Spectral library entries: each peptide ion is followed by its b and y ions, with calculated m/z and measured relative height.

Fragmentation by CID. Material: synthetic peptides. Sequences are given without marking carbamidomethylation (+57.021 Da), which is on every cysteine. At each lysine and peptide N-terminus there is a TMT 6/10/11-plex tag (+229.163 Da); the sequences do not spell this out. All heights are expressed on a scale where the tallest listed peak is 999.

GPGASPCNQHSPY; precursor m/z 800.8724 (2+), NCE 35
mz = 279.1339 | rel = 40 | ion = y2
mz = 287.1917 | rel = 20 | ion = b1
mz = 366.1660 | rel = 30 | ion = y3
mz = 441.2659 | rel = 20 | ion = b3
mz = 503.2249 | rel = 30 | ion = y4
mz = 512.3030 | rel = 80 | ion = b4
mz = 599.3350 | rel = 230 | ion = b5
mz = 609.2538 | rel = 100 | ion = y11^2
mz = 618.2931 | rel = 260 | ion = b10^2
mz = 631.2834 | rel = 10 | ion = y5
mz = 661.8091 | rel = 999 | ion = b11^2
mz = 696.3878 | rel = 20 | ion = b6
mz = 710.3354 | rel = 30 | ion = b12^2
mz = 856.4185 | rel = 50 | ion = b7
mz = 970.4614 | rel = 100 | ion = b8
mz = 1002.4098 | rel = 50 | ion = y8
mz = 1089.4418 | rel = 20 | ion = y9
mz = 1098.5200 | rel = 310 | ion = b9
mz = 1235.5789 | rel = 80 | ion = b10
mz = 1314.5531 | rel = 10 | ion = y12
mz = 1322.6108 | rel = 50 | ion = b11

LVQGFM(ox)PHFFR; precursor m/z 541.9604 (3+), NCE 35
mz = 175.1190 | rel = 20 | ion = y1
mz = 235.1315 | rel = 40 | ion = y3^2
mz = 303.6610 | rel = 140 | ion = y4^2
mz = 322.1874 | rel = 70 | ion = y2
mz = 343.2543 | rel = 70 | ion = b1
mz = 352.1874 | rel = 420 | ion = y5^2
mz = 442.3227 | rel = 130 | ion = b2
mz = 469.2558 | rel = 190 | ion = y3
mz = 499.2393 | rel = 190 | ion = y7^2
mz = 527.7500 | rel = 90 | ion = y8^2
mz = 570.3813 | rel = 160 | ion = b3
mz = 578.3127 | rel = 60 | ion = b8^2
mz = 606.3147 | rel = 100 | ion = y4
mz = 627.4027 | rel = 500 | ion = b4
mz = 641.3135 | rel = 260 | ion = y10^2
mz = 651.8469 | rel = 60 | ion = b9^2
mz = 703.3674 | rel = 999 | ion = y5
mz = 725.3812 | rel = 60 | ion = b10^2
mz = 774.4711 | rel = 390 | ion = b5
mz = 850.4028 | rel = 90 | ion = y6
mz = 921.5065 | rel = 150 | ion = b6
mz = 1054.4927 | rel = 10 | ion = y8

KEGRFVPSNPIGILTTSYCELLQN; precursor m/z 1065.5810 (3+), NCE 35
mz = 374.2034 | rel = 11 | ion = y3
mz = 465.3003 | rel = 11 | ion = b4^2
mz = 538.8345 | rel = 22 | ion = b5^2
mz = 587.4281 | rel = 11 | ion = b1
mz = 588.3687 | rel = 141 | ion = b6^2
mz = 680.4111 | rel = 33 | ion = b8^2
mz = 716.4707 | rel = 33 | ion = b2
mz = 737.4326 | rel = 217 | ion = b9^2
mz = 773.4922 | rel = 22 | ion = b3
mz = 776.3607 | rel = 11 | ion = y6
mz = 785.9589 | rel = 98 | ion = b10^2
mz = 842.5010 | rel = 402 | ion = b11^2
mz = 871.0117 | rel = 369 | ion = b12^2
mz = 927.5537 | rel = 999 | ion = b13^2
mz = 929.5933 | rel = 43 | ion = b4
mz = 939.4241 | rel = 22 | ion = y7
mz = 984.0958 | rel = 749 | ion = b14^2
mz = 1026.4561 | rel = 43 | ion = y8
mz = 1034.6196 | rel = 250 | ion = b15^2
mz = 1076.6617 | rel = 76 | ion = b5
mz = 1085.1434 | rel = 130 | ion = b16^2
mz = 1128.6594 | rel = 76 | ion = b17^2
mz = 1175.7301 | rel = 43 | ion = b6
mz = 1210.1912 | rel = 206 | ion = b18^2
mz = 1211.6254 | rel = 87 | ion = y21^2
mz = 1228.5514 | rel = 22 | ion = y10
mz = 1290.2064 | rel = 76 | ion = b19^2
mz = 1341.6355 | rel = 43 | ion = y11
mz = 1354.7278 | rel = 423 | ion = b20^2
mz = 1411.2698 | rel = 489 | ion = b21^2
mz = 1454.7196 | rel = 11 | ion = y12
mz = 1467.8118 | rel = 478 | ion = b22^2
mz = 1473.8578 | rel = 11 | ion = b9
mz = 1511.7410 | rel = 22 | ion = y13
mz = 1721.8778 | rel = 11 | ion = y15

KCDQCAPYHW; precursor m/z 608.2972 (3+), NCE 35
mz = 205.0972 | rel = 20 | ion = y1
mz = 342.1561 | rel = 110 | ion = y2
mz = 374.2330 | rel = 10 | ion = b2^2
mz = 431.7465 | rel = 440 | ion = b3^2
mz = 495.7758 | rel = 50 | ion = b4^2
mz = 505.2194 | rel = 10 | ion = y3
mz = 575.7911 | rel = 160 | ion = b5^2
mz = 587.4281 | rel = 90 | ion = b1
mz = 611.3096 | rel = 260 | ion = b6^2
mz = 659.8361 | rel = 130 | ion = b7^2
mz = 673.3093 | rel = 10 | ion = y5
mz = 741.3677 | rel = 999 | ion = b8^2
mz = 809.8972 | rel = 150 | ion = b9^2
mz = 833.3399 | rel = 50 | ion = y6
mz = 862.4857 | rel = 40 | ion = b3
mz = 961.3985 | rel = 30 | ion = y7
mz = 1221.6121 | rel = 10 | ion = b6

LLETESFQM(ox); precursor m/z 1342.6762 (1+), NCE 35
mz = 456.3383 | rel = 50 | ion = b2
mz = 585.3809 | rel = 180 | ion = b3
mz = 686.4286 | rel = 110 | ion = b4
mz = 815.4712 | rel = 400 | ion = b5
mz = 902.5032 | rel = 340 | ion = b6
mz = 1000.4292 | rel = 20 | ion = y8
mz = 1049.5717 | rel = 380 | ion = b7
mz = 1177.6302 | rel = 999 | ion = b8

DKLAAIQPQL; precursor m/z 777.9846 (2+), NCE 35
mz = 260.1605 | rel = 20 | ion = y2
mz = 345.1971 | rel = 50 | ion = b1
mz = 357.2133 | rel = 330 | ion = y3
mz = 479.3103 | rel = 110 | ion = b5^2
mz = 485.2718 | rel = 30 | ion = y4
mz = 535.8524 | rel = 130 | ion = b6^2
mz = 598.3559 | rel = 10 | ion = y5
mz = 599.8817 | rel = 769 | ion = b7^2
mz = 648.4080 | rel = 80 | ion = b8^2
mz = 669.3930 | rel = 10 | ion = y6
mz = 702.4550 | rel = 30 | ion = b2
mz = 712.4373 | rel = 460 | ion = b9^2
mz = 740.4301 | rel = 40 | ion = y7
mz = 815.5391 | rel = 40 | ion = b3
mz = 886.5762 | rel = 80 | ion = b4
mz = 957.6133 | rel = 140 | ion = b5
mz = 1070.6974 | rel = 360 | ion = b6
mz = 1198.7560 | rel = 999 | ion = b7
mz = 1210.7721 | rel = 60 | ion = y9

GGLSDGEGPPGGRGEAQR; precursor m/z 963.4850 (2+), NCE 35
mz = 344.2131 | rel = 10 | ion = b2
mz = 374.2146 | rel = 50 | ion = y3
mz = 457.2972 | rel = 40 | ion = b3
mz = 541.2785 | rel = 60 | ion = y11^2
mz = 544.3292 | rel = 40 | ion = b4
mz = 560.2787 | rel = 60 | ion = y5
mz = 634.3105 | rel = 350 | ion = y13^2
mz = 659.3562 | rel = 999 | ion = b5
mz = 716.3798 | rel = 20 | ion = y6
mz = 735.3400 | rel = 10 | ion = y15^2
mz = 776.8813 | rel = 20 | ion = b15^2
mz = 812.3998 | rel = 10 | ion = b16^2
mz = 820.3928 | rel = 20 | ion = y17^2
mz = 845.4202 | rel = 290 | ion = b7
mz = 876.4291 | rel = 70 | ion = b17^2
mz = 902.4417 | rel = 60 | ion = b8
mz = 927.4755 | rel = 10 | ion = y9
mz = 999.4944 | rel = 10 | ion = b9
mz = 1024.5283 | rel = 40 | ion = y10
mz = 1081.5497 | rel = 250 | ion = y11
mz = 1153.5687 | rel = 10 | ion = b11
mz = 1210.5923 | rel = 20 | ion = y12
mz = 1267.6138 | rel = 669 | ion = y13
mz = 1366.6913 | rel = 30 | ion = b13
mz = 1552.7554 | rel = 60 | ion = b15
mz = 1751.8510 | rel = 50 | ion = b17

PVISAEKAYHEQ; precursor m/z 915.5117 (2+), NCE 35
mz = 413.1779 | rel = 60 | ion = y3
mz = 426.2914 | rel = 140 | ion = b2
mz = 539.3754 | rel = 140 | ion = b3
mz = 576.2413 | rel = 30 | ion = y4
mz = 592.3762 | rel = 70 | ion = b7^2
mz = 626.4075 | rel = 80 | ion = b4
mz = 627.8947 | rel = 190 | ion = b8^2
mz = 647.2784 | rel = 40 | ion = y5
mz = 697.4446 | rel = 50 | ion = b5
mz = 709.4264 | rel = 320 | ion = b9^2
mz = 777.9559 | rel = 699 | ion = b10^2
mz = 826.4872 | rel = 110 | ion = b6
mz = 842.4772 | rel = 999 | ion = b11^2
mz = 1004.5363 | rel = 120 | ion = y6
mz = 1133.5789 | rel = 50 | ion = y7
mz = 1183.7451 | rel = 80 | ion = b7
mz = 1204.6160 | rel = 50 | ion = y8
mz = 1254.7822 | rel = 100 | ion = b8
mz = 1291.6479 | rel = 160 | ion = y9
mz = 1404.7321 | rel = 70 | ion = y10
mz = 1417.8456 | rel = 120 | ion = b9
mz = 1503.8004 | rel = 10 | ion = y11

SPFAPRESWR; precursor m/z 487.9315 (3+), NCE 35
mz = 175.1190 | rel = 356 | ion = y1
mz = 289.1401 | rel = 68 | ion = y4^2
mz = 317.2022 | rel = 288 | ion = b1
mz = 361.1983 | rel = 51 | ion = y2
mz = 367.1906 | rel = 271 | ion = y5^2
mz = 414.2550 | rel = 51 | ion = b2
mz = 415.7170 | rel = 288 | ion = y6^2
mz = 443.2608 | rel = 237 | ion = b6^2
mz = 448.2303 | rel = 203 | ion = y3
mz = 451.2356 | rel = 68 | ion = y7^2
mz = 507.7821 | rel = 119 | ion = b7^2
mz = 524.7698 | rel = 34 | ion = y8^2
mz = 551.2982 | rel = 322 | ion = b8^2
mz = 561.3234 | rel = 610 | ion = b3
mz = 573.2961 | rel = 525 | ion = y9^2
mz = 577.2729 | rel = 220 | ion = y4
mz = 632.3605 | rel = 559 | ion = b4
mz = 644.3378 | rel = 999 | ion = b9^2
mz = 729.4133 | rel = 271 | ion = b5
mz = 733.3740 | rel = 169 | ion = y5
mz = 885.5144 | rel = 17 | ion = b6

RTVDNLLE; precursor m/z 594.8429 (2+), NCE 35
mz = 261.1445 | rel = 100 | ion = y2
mz = 351.2108 | rel = 300 | ion = b4^2
mz = 374.2286 | rel = 10 | ion = y3
mz = 386.2713 | rel = 30 | ion = b1
mz = 408.2323 | rel = 190 | ion = b5^2
mz = 464.7743 | rel = 380 | ion = b6^2
mz = 487.3190 | rel = 130 | ion = b2
mz = 488.2715 | rel = 100 | ion = y4
mz = 521.3163 | rel = 999 | ion = b7^2
mz = 603.2985 | rel = 10 | ion = y5
mz = 701.4144 | rel = 160 | ion = b4
mz = 702.3668 | rel = 50 | ion = y6
mz = 803.4146 | rel = 20 | ion = y7
mz = 815.4573 | rel = 80 | ion = b5
mz = 928.5413 | rel = 450 | ion = b6
mz = 1041.6254 | rel = 40 | ion = b7